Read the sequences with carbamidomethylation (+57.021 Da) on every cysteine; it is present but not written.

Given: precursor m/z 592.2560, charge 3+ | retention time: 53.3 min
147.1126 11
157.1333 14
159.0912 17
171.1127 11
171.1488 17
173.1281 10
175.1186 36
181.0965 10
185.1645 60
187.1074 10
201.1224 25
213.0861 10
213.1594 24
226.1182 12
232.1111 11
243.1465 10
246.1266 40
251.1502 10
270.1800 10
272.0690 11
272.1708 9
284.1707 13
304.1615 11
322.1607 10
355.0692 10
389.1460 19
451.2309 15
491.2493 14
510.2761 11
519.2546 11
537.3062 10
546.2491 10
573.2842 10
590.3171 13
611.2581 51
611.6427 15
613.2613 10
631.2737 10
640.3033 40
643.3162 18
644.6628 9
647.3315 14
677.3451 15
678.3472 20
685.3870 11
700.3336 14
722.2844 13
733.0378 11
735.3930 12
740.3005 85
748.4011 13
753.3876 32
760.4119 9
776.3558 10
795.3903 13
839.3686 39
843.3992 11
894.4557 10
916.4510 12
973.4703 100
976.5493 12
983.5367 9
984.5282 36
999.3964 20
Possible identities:
#1 NKEFQECVECFER (confident)
Theoretical neutral mass: 1773.7451 Da | Mass error: +0.6 ppm | Intensity explained: 28% | Organism: Homo sapiens | Precursor neutral mass: 1773.746 Da
Fragment assignments: 175.1186 y1, 304.1615 y2, 451.2309 y3, 226.1182 y3(2+), 611.2581 y4, 740.3005 y5, 839.3686 y6, 999.3964 y7, 243.1465 b2, 519.2546 b4, 776.3558 b6, 722.2844 y5-H2O, 389.1460 internal ECV

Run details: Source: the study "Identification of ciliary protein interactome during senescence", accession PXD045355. The sample was sourced from Homo sapiens. The proteins were cleaved with trypsin. The data come from Q Exactive.